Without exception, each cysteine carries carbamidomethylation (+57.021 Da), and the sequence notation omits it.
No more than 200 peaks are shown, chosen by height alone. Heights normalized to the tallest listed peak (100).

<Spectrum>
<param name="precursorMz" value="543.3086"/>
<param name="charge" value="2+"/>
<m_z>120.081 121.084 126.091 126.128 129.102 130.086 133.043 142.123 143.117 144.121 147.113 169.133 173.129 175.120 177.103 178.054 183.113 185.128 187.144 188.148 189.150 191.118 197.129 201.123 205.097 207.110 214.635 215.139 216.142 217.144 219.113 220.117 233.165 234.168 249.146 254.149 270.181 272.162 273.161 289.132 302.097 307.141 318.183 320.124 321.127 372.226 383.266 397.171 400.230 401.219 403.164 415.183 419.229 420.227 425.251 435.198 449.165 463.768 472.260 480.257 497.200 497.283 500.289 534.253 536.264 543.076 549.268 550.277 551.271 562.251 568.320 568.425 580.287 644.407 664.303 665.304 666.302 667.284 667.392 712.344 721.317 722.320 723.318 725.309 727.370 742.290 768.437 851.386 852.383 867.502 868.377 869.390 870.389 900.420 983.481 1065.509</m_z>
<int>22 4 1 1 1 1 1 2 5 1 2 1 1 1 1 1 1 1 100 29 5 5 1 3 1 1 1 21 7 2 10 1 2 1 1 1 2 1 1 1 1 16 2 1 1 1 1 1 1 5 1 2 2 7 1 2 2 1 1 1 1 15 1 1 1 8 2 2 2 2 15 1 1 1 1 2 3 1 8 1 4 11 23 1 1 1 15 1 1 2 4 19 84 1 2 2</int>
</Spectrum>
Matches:
* FAVTVAPPGAR [99%]
Chemical formula: C50H80N14O13 | Matched intensity: 22% | Backbone bonds with an ion: 7 of 10 | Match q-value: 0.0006 | Taxon: Homo sapiens | Specificity: one end was not made by the enzyme
Matched peaks:
immonium F	120.081
immonium F+i	121.084
y1	175.120
a2	191.118
b2	219.113
b2+i	220.117
y5(2+)	249.146
internal AVT-H2O	254.149
internal AVT	272.162
b3	318.183
y4	400.230
b4-H2O	401.219
b4	419.229
y9-H2O(2+)	425.251
y5-NH3	480.257
y5	497.283
b5-H2O	500.289
y6	568.320
y7	667.392
y8	768.437
y9	867.502

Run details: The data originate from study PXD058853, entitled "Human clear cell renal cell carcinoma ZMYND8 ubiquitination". The sample was prepared from Homo sapiens. Experimental condition: strain: HEK293T; material: cell lysate immunoprecipitate; genotype: overexpression of tagged ZMYND8, ubiquitin and SPOP. Proteolytic enzyme: trypsin. The peptides were measured on LTQ Orbitrap Elite. Multiply charged fragments may be listed at their singly charged m/z, since the data were charge-deconvoluted.